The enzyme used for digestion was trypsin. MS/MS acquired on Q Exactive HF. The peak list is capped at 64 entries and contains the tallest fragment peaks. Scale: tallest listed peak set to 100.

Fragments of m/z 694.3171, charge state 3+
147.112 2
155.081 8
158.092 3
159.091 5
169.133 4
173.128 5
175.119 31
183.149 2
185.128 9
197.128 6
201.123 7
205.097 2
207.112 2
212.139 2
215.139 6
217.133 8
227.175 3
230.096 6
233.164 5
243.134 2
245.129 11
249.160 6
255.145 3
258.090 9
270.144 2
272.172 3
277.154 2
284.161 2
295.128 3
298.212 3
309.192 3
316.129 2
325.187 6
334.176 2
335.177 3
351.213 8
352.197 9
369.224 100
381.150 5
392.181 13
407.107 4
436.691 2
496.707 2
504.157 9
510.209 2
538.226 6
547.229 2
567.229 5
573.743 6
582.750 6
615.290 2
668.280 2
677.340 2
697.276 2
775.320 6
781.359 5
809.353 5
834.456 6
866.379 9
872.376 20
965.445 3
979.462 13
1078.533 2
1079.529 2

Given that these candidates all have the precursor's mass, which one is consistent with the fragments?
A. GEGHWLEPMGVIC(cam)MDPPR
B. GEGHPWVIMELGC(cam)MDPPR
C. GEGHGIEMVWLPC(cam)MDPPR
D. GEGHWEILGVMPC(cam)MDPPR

The answer is D. How many b and y ions does each candidate match? 8 for A, 6 for B, 8 for C and 12 for D.

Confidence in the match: 0.98
Ions assigned: 158.092 is y1-NH3 | 159.091 is imm(W) | 175.119 is y1 | 215.139 is int. EI-CO | 227.175 is int. IL | 230.096 is int. PC(cam)-CO | 243.134 is int. EI | 255.145 is y2-NH3 | 258.090 is int. PC(cam) | 272.172 is y2 | 316.129 is int. WE | 351.213 is y3-H2O | 352.197 is y3-NH3 | 369.224 is y3 | 381.150 is b4 | 407.107 is int. C(cam)MD | 436.691 is y7++ | 504.157 is int. PC(cam)MD | 510.209 is int. EGHW | 567.229 is b5 | 615.290 is y5 | 775.320 is y6 | 781.359 is a7 | 809.353 is b7 | 872.376 is y7 | 979.462 is b9 | 1078.533 is b10 | 1079.529 is b10 M+1